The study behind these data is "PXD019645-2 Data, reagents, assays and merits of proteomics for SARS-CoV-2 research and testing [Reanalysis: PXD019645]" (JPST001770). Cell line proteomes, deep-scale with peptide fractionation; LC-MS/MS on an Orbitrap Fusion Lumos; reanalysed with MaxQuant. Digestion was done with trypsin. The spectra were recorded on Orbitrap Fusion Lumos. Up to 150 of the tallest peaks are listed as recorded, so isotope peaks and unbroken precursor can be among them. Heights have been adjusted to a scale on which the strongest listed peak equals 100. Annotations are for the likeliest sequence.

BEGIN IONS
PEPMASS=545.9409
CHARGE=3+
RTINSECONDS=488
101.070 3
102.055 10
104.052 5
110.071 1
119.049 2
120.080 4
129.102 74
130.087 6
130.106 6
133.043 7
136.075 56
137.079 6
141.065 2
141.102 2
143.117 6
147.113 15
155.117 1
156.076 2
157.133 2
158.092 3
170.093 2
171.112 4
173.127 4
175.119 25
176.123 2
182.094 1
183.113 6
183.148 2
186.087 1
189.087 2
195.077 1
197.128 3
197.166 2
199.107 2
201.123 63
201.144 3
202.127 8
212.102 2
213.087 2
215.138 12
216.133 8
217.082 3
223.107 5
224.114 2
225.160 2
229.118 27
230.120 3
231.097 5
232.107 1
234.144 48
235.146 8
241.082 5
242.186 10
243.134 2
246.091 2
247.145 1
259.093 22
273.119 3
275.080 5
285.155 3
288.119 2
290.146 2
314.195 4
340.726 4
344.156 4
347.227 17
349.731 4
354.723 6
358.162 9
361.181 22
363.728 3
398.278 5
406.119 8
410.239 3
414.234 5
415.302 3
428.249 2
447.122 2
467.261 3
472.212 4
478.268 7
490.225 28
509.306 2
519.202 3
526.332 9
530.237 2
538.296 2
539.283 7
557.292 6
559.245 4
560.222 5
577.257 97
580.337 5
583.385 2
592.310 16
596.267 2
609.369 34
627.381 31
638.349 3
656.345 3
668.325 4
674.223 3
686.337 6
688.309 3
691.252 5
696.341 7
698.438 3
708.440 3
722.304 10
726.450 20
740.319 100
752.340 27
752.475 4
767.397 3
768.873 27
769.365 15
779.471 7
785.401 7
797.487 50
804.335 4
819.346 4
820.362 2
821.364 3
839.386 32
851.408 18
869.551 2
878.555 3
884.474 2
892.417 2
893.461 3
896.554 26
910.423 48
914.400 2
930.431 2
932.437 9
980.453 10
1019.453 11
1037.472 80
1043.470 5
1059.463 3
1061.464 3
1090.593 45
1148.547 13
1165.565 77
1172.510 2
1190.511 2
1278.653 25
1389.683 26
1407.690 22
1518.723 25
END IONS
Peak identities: 147.113 y_1 +K, 234.144 y_2 +S, 347.227 y_3 +I, 478.268 y_4 +M, 592.310 y_5 +N, 752.340 y_6 +C[Carbamidomethyl], 851.408 y_7 +V, 980.453 y_8 +E, 1037.472 y_9 +G, 1165.565 y_10 +K, 1278.653 y_11 +I, 1407.690 y_12 +E, 768.873 y_13(2+) +E, 229.118 b_2 +VE, 358.162 b_3 +E, 785.401 b_7, 884.474 b_8 +V, 129.102 y_1-H2O, 130.087 y_1-NH3, 216.133 y_2-H2O, 1019.453 y_9-H2O, 1148.547 y_10-NH3, 1389.683 y_12-H2O, 1518.723 y_13-H2O, 638.349 b_6-H2O, 767.397 b_7-H2O, 201.123 a_2, 406.119 internal C[Carbamidomethyl]NM, 414.234 internal KGEV, 428.249 internal EIKG, 519.202 internal C[Carbamidomethyl]NMI, 102.055 imm. E, 104.052 imm. M, 133.043 imm. C(cam), 130.106 y_1-H2O 13C, 202.127 a_2 13C, 230.120 b_2 13C, 235.146 y_2 13C
Proposed sequence: VEEIKGEVC[Carbamidomethyl]NMISK (prob. 99%)
Theoretical neutral mass: 1634.8008 Da | Precursor error: +0.1 ppm | Intensity explained: 42% | Bond coverage: 13 of 13 | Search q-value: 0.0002 | Precursor neutral mass: 1634.801 Da